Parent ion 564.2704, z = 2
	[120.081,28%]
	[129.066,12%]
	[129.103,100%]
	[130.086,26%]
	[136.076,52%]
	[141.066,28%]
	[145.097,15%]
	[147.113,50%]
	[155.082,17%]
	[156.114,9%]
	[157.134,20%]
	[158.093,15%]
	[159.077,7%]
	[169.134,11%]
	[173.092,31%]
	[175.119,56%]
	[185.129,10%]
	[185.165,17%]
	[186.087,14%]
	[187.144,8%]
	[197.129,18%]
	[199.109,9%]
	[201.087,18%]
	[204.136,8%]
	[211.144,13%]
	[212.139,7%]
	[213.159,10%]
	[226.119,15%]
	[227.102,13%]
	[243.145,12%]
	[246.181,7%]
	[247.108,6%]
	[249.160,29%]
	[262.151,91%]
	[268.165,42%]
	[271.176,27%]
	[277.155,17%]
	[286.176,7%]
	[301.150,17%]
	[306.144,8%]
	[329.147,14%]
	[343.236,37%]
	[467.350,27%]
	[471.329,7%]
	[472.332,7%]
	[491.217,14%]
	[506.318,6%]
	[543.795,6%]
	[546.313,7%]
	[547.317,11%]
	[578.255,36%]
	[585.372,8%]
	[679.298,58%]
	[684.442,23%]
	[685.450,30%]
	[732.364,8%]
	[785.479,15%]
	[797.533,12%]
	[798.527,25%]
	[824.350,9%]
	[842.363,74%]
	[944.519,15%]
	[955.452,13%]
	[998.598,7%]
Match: ATIYTSGGDSR - near certain
Elemental formula: C46H74N14O19
Monoisotopic mass: 1126.5255 Da
Precursor mass error: +0.7 ppm
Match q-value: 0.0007
Measured neutral mass: 1126.526 Da
Order not fixed by the main ion series: A1-T2, G7-D9
Annotated peaks:
	[120.081,28%] [unknown]
	[129.066,12%] [unknown]
	[129.103,100%] [unknown]
	[130.086,26%] [unknown]
	[136.076,52%] [immonium Y]
	[141.066,28%] [unknown]
	[145.097,15%] [a2]
	[147.113,50%] [unknown]
	[155.082,17%] [b2-18]
	[156.114,9%] [unknown]
	[157.134,20%] [unknown]
	[158.093,15%] [y1-17]
	[159.077,7%] [unknown]
	[169.134,11%] [unknown]
	[173.092,31%] [b2]
	[175.119,56%] [y1]
	[185.129,10%] [unknown]
	[185.165,17%] [unknown]
	[186.087,14%] [unknown]
	[187.144,8%] [unknown]
	[197.129,18%] [unknown]
	[199.109,9%] [unknown]
	[201.087,18%] [unknown]
	[204.136,8%] [unknown]
	[211.144,13%] [unknown]
	[212.139,7%] [unknown]
	[213.159,10%] [unknown]
	[226.119,15%] [unknown]
	[227.102,13%] [unknown]
	[243.145,12%] [unknown]
	[246.181,7%] [unknown]
	[247.108,6%] [unknown]
	[249.160,29%] [unknown]
	[262.151,91%] [y2]
	[268.165,42%] [b3-18]
	[271.176,27%] [unknown]
	[277.155,17%] [unknown]
	[286.176,7%] [b3]
	[301.150,17%] [unknown]
	[306.144,8%] [unknown]
	[329.147,14%] [unknown]
	[343.236,37%] [unknown]
	[467.350,27%] [unknown]
	[471.329,7%] [unknown]
	[472.332,7%] [unknown]
	[491.217,14%] [y5]
	[506.318,6%] [unknown]
	[543.795,6%] [unknown]
	[546.313,7%] [unknown]
	[547.317,11%] [unknown]
	[578.255,36%] [y6]
	[585.372,8%] [unknown]
	[679.298,58%] [y7]
	[684.442,23%] [unknown]
	[685.450,30%] [unknown]
	[732.364,8%] [unknown]
	[785.479,15%] [unknown]
	[797.533,12%] [unknown]
	[798.527,25%] [unknown]
	[824.350,9%] [y8-18]
	[842.363,74%] [y8]
	[944.519,15%] [unknown]
	[955.452,13%] [y9]
	[998.598,7%] [unknown]

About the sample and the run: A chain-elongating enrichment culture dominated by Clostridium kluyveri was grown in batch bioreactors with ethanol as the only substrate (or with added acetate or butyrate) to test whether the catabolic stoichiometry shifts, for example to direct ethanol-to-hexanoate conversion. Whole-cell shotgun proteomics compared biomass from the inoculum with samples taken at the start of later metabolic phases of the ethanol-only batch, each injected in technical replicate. The protein sample was treated with trypsin for digestion. Acquired on Q Exactive with HCD.